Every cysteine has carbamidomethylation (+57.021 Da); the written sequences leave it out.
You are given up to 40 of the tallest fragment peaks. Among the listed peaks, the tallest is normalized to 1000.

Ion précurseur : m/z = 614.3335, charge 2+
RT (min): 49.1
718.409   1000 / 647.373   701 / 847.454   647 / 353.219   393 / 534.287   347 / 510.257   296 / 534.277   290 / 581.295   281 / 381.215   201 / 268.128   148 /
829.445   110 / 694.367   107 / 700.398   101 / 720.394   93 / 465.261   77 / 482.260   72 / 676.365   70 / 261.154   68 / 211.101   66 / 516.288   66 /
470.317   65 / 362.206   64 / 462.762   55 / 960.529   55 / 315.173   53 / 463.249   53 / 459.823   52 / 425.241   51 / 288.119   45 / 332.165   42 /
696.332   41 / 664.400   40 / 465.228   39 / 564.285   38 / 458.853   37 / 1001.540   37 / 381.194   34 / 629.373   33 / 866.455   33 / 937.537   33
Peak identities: 261.15 -> y_3, 268.13 -> b_3, 353.22 -> a_4, 362.21 -> y_4, 381.22 -> b_4, 463.25 -> y_5, 482.26 -> a_5, 510.26 -> b_5, 516.29 -> y_6-H2O, 534.29 -> y_6, 581.30 -> b_6, 629.37 -> y_7-H2O, 647.37 -> y_7, 676.37 -> b_7-H2O, 694.37 -> b_7, 700.40 -> y_8-H2O, 718.41 -> y_8, 829.45 -> y_9-H2O, 847.45 -> y_9, 866.46 -> b_9, 960.53 -> y_10
Proposed peptide: LN[Ammonia-loss]GLEALATTGGK - 70%
Neutral mass: 1226.652 Da

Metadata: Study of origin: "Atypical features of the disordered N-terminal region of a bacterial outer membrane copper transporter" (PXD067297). Species: Caulobacter vibrioides NA1000. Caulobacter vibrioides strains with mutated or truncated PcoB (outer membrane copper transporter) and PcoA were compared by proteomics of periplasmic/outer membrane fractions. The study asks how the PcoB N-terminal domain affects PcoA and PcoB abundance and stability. The sample: strain: NA1000; medium: PYE. The sample was digested using trypsin. Analysis was carried out on timsTOF Pro.